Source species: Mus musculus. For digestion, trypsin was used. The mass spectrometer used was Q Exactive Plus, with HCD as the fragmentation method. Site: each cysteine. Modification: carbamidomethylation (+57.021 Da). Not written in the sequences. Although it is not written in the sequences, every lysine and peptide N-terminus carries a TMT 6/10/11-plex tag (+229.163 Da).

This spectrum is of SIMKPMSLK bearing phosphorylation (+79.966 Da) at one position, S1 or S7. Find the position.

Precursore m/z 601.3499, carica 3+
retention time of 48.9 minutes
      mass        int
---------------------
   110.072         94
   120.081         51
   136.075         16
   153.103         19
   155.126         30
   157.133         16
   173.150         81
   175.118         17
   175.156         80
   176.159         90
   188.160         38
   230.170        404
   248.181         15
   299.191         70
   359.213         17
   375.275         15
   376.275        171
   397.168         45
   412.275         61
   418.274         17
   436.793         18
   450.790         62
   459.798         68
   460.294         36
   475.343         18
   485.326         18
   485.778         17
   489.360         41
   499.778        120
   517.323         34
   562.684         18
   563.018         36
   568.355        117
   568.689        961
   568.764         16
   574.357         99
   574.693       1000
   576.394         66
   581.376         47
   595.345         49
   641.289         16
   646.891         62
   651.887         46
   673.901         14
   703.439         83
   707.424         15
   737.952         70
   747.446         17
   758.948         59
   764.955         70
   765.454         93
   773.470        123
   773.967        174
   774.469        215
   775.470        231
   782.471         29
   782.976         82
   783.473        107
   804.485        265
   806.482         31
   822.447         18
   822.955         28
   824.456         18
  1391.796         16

When tested against b4²⁺ at 499.778, y8²⁺ at 703.439 and y5 at 804.485, the placement at S1 holds and the placement at S7 does not. Localized to S1: S[+79.9663]IMKPMSLK.

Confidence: confident, 99%
What each peak is: 568.689 -> parent-H3PO4³⁺, 230.170 -> whole tag, 804.485 -> y5, 376.275 -> y1, 499.778 -> b4²⁺, 703.439 -> y8²⁺, 576.394 -> y3, 450.790 -> b4-H3PO4²⁺, 646.891 -> y7²⁺, 412.275 -> b2-H3PO4, 595.345 -> parent-H2O³⁺, 581.376 -> y6²⁺, 397.168 -> b1, 489.360 -> y2, 641.289 -> b3, 707.424 -> y4